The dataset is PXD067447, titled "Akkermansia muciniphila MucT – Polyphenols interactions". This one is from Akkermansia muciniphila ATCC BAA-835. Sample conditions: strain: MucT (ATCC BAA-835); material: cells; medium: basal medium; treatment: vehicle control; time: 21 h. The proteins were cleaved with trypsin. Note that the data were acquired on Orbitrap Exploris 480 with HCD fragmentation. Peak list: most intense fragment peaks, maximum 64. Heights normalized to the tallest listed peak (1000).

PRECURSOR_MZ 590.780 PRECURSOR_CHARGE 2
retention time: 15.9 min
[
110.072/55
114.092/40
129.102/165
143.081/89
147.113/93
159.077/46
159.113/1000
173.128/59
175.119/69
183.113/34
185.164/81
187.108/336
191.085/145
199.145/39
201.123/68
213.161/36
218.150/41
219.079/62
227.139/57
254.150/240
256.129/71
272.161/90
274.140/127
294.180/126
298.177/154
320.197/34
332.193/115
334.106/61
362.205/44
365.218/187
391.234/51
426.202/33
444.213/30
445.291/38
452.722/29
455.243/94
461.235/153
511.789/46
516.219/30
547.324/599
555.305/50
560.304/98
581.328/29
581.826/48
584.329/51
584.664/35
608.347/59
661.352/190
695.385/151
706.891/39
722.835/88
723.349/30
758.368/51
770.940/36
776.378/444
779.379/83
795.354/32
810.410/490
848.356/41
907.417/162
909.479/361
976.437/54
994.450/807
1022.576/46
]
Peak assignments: 159.113 -> a_2 | 994.450 -> y_9 | 776.378 -> y_7 | 187.108 -> b_2 | 661.352 -> y_6 | 129.102 -> y_1-18 | 907.417 -> y_8 | 461.235 -> y_4 | 191.085 -> SM-28 internal | 274.140 -> b_3 | 332.193 -> y_3 | 560.304 -> y_5 | 147.113 -> y_1 | 256.129 -> b_3-18 | 201.123 -> y_2-17 | 219.079 -> SM internal | 334.106 -> SMD internal | 976.437 -> y_9-18 | 758.368 -> y_7-18 | 218.150 -> y_2 | 444.213 -> y_4-17
Candidate sequences:
  SVSMDTVENAK - 99%
PTMs: none | Molecular formula: C47H81N13O20S | Cleavages seen: 9 of 10 | Protein match: Efflux transporter, RND family, MFP subunit (Amuc_2029, B2UP68) | Residues: 141-151 | Taxon: Akkermansia muciniphila | Neutral mass: 1179.545 Da